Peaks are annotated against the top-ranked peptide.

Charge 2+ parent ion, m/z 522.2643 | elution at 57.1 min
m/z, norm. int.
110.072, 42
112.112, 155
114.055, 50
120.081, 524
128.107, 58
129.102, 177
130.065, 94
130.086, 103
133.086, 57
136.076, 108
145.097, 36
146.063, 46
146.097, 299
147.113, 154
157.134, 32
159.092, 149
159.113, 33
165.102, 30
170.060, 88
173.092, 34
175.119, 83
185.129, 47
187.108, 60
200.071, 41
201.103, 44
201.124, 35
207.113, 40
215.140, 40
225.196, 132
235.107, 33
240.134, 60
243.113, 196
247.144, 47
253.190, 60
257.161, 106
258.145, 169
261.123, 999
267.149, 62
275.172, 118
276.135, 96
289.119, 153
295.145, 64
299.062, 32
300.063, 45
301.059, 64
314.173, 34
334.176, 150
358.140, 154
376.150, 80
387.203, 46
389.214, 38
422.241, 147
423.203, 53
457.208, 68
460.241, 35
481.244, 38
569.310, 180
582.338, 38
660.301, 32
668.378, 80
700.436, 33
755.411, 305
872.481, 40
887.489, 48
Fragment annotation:
a1 114.055
immonium F 120.081
y1-18 129.102
y1-17 130.086
y1 147.113
internal-SV-28 159.113
internal-SV 187.108
internal-FS-28 207.113
internal-FS 235.107
internal-VF 247.144
y2-18 257.161
y2-17 258.145
a2 261.123
internal-FF-28 267.149
y2 275.172
internal-FQ 276.135
b2 289.119
internal-FF 295.145
internal-FSV 334.176
b3-18 358.140
b3 376.150
y3 422.241
internal-FFQ 423.203
b4-18 457.208
internal-FSVF 481.244
y4 569.310
y5 668.378
y6 755.411
Proposed peptide: (+26.02)-DFSVFFQK
Reliability: good
Modifications: an acetaldehyde adduct on the N-terminus; Precursor error: +1.6 ppm; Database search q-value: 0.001; Organism: Homo sapiens; Observed mass: 1042.514 Da; Stretches of unproven order: D1-F2

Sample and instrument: The sample analysed here came from Homo sapiens. Recorded for this sample: strain: HEK293T; material: cells; treatment: bait: NME4. Enzyme used for proteolysis: trypsin. The instrument was Q Exactive HF, and the fragmentation method was HCD.